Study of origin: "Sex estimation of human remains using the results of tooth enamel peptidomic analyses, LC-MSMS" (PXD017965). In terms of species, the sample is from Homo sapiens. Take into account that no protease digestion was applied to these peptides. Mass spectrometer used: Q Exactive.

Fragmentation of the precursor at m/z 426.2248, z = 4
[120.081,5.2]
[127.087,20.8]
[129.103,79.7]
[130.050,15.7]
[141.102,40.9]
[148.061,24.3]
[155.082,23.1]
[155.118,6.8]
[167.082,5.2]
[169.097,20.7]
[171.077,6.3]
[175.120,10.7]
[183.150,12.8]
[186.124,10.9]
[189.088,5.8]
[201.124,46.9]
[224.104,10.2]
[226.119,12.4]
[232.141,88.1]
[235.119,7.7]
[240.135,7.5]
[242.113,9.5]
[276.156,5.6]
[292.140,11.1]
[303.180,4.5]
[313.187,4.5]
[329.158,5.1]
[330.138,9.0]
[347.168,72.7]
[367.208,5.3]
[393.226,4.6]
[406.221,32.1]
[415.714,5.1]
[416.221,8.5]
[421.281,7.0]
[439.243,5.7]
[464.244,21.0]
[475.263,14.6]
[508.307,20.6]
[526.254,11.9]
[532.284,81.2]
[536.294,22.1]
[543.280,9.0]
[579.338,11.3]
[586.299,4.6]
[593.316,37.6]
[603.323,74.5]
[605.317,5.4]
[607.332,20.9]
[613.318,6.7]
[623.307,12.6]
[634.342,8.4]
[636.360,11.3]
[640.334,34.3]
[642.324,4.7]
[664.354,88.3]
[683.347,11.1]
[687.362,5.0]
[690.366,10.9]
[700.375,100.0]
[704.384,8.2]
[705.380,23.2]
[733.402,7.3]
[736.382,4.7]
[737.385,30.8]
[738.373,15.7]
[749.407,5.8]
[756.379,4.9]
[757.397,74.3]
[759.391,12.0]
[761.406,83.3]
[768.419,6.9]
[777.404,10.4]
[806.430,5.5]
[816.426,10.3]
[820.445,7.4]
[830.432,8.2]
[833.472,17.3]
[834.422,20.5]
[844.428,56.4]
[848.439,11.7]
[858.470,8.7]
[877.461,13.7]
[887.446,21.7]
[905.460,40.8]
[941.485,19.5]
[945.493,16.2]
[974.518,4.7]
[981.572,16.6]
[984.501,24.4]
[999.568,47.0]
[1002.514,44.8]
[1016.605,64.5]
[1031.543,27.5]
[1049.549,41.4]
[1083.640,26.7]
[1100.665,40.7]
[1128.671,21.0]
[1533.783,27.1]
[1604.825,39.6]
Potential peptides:
  PAGPRGPAGPSGPAGKDGR 0.99
PTMs: none
Elemental formula: C71H116N26O23
Precursor error: -0.3 ppm
Backbone bonds with an ion: 16 of 18
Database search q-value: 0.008
Protein match: Collagen alpha-2(I) chain (COL1A2, P08123)
Residues: 1049-1067
Taxon: Homo sapiens
Order not fixed by the main ion series: R5-G6, P7-A8
Annotated peaks: [(127.087, "internal GP-CO"), (141.102, "a2+"), (155.082, "internal GP"), (169.097, "b2+"), (175.120, "y1+"), (186.124, "internal GK"), (224.104, "internal GPS-H2O"), (226.119, "b3+"), (232.141, "y2+"), (242.113, "internal GPS"), (329.158, "y3-H2O+"), (330.138, "y3-NH3+"), (347.168, "y3+"), (464.244, "b11-H2O++"), (475.263, "y4+"), (532.284, "y5+"), (536.294, "b6+"), (586.299, "y6-NH3+"), (603.323, "y6+"), (605.317, "b15-H2O++"), (683.347, "y7-NH3+"), (687.362, "b8-NH3+"), (690.366, "y15++"), (700.375, "y7+"), (704.384, "b8+"), (757.397, "y8+"), (761.406, "b9+"), (844.428, "y9+"), (941.485, "y10+"), (945.493, "b11+"), (974.518, "a12+"), (984.501, "b12-H2O+"), (1002.514, "b12+"), (1533.783, "y17+"), (1604.825, "y18+")]